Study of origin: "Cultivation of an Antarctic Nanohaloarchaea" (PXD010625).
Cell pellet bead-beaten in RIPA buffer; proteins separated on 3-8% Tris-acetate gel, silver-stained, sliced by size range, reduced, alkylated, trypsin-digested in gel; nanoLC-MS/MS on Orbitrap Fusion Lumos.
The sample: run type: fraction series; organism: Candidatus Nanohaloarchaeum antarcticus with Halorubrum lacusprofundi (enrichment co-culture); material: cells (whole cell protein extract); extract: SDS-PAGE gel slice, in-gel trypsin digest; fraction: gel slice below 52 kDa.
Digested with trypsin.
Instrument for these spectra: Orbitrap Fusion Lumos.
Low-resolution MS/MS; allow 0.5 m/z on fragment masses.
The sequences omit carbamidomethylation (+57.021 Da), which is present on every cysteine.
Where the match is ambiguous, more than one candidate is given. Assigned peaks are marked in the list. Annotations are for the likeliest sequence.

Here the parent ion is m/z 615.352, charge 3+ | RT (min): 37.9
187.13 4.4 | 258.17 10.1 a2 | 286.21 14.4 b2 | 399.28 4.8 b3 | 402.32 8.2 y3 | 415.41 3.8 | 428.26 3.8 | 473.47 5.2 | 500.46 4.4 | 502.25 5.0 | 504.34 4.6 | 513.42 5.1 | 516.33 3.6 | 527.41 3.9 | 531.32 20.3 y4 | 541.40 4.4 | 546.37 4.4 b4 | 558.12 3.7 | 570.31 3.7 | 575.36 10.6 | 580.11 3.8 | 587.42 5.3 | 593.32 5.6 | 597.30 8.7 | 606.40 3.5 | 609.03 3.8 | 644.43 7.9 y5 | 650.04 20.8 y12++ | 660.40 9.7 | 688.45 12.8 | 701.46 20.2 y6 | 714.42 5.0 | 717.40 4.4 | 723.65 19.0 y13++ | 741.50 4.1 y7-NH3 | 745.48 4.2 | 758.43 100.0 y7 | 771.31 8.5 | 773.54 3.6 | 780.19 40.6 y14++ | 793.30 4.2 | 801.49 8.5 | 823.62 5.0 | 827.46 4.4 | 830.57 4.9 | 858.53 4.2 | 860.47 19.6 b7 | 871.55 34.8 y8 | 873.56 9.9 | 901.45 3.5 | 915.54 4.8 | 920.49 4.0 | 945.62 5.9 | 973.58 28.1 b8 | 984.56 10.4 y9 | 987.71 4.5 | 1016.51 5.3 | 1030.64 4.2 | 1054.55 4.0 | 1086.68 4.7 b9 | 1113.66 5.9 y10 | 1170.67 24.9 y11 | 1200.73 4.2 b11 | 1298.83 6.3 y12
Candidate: VWIFKGEILGGLEQVR - 0.99
Mods: none
Elemental formula: C87H138N22O22
Monoisotopic mass: 1843.0356 Da
Explained intensity: 65%
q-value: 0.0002
Measured neutral mass: 1843.034 Da
Residues whose order the peaks leave open: V1-W2, Q14-R16